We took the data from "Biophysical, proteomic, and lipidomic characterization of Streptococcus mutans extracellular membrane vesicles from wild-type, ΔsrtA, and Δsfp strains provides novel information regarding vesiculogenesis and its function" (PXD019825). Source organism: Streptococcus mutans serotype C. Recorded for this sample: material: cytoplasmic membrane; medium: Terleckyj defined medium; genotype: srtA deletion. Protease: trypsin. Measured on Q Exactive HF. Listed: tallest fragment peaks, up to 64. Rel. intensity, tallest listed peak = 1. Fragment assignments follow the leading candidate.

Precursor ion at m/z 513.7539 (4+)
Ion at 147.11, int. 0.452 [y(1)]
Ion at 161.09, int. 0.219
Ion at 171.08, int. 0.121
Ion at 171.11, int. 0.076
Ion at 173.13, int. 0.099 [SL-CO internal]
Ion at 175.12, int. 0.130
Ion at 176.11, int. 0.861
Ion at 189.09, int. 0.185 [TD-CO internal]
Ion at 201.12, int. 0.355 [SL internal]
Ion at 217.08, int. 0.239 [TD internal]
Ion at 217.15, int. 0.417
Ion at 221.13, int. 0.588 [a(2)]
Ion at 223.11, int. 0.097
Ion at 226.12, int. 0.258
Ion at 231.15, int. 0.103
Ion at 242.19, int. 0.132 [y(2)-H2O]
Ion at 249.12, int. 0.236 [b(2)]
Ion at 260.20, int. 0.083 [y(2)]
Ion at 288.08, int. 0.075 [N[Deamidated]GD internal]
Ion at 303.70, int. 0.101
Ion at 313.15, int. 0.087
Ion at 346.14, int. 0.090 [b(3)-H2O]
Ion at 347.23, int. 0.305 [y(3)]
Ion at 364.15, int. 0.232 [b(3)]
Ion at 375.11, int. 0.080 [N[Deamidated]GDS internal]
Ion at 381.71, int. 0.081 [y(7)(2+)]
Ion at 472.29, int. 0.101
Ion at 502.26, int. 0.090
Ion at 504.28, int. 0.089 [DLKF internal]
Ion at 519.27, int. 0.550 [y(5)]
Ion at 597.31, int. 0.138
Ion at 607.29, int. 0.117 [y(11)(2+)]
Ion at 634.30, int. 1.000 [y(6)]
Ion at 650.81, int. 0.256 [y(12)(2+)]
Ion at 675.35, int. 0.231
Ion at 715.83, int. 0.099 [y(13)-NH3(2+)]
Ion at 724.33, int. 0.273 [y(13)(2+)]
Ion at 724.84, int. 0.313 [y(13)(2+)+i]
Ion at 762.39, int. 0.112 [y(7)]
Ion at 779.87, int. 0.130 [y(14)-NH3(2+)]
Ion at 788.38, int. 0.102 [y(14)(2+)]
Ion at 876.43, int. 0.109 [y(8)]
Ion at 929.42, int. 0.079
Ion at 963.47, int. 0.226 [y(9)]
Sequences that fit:
- FTDLKFSSYSNKN[Deamidated]GDSLK | 0.99
Theoretical neutral mass: 2050.9848 Da
Explained intensity: 68%
Backbone bonds with an ion: 14 of 17
From protein: MFS transporter (IGS65_006205, A0AAX1K0G0)
Protein positions: 232-249
Precursor neutral mass: 2050.986 Da